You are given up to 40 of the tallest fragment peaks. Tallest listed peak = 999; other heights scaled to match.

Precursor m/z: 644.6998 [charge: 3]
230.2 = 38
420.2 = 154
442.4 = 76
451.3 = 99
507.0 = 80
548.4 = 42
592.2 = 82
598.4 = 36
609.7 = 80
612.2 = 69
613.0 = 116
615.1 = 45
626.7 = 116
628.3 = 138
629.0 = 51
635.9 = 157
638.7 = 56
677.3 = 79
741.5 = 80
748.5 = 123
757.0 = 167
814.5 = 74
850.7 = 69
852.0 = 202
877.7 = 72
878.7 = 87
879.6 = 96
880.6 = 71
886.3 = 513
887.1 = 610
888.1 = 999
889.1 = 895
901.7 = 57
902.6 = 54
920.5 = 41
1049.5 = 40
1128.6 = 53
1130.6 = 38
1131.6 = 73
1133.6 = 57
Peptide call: [TMTpro]-DQEGGEEK[TMTpro]K[TMTpro] 80% or [TMTpro]-DEQNEEK[TMTpro]K[TMTpro] 20%
The fragments do not clearly separate these candidates.
Observed mass: 1931.078 Da
Fragment annotation for the first candidate:
b1: 420.2
y2++: 442.4
y1: 451.3
y3++: 507.0
b2: 548.4
y6++: 628.3
p-H2O+++: 638.7
b3: 677.3
b8++: 741.5
y8++: 757.0
b6: 920.5
b7: 1049.5

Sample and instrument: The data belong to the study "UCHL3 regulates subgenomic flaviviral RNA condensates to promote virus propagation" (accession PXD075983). The analysed material came from Homo sapiens. Experimental condition: strain: HEK293; material: streptavidin pulldown of cell lysate; extract: biotinylated proteins (BASU proximity labelling, streptavidin enrichment); mixed conditions: ZIKV sfRNA-BoxB or control RNA motif, Zika virus or mock infection. Digestion protease: trypsin. Fragmentation: CID; instrument: Q Exactive HF. Fragments were measured at unit resolution, so match them within 0.5 m/z.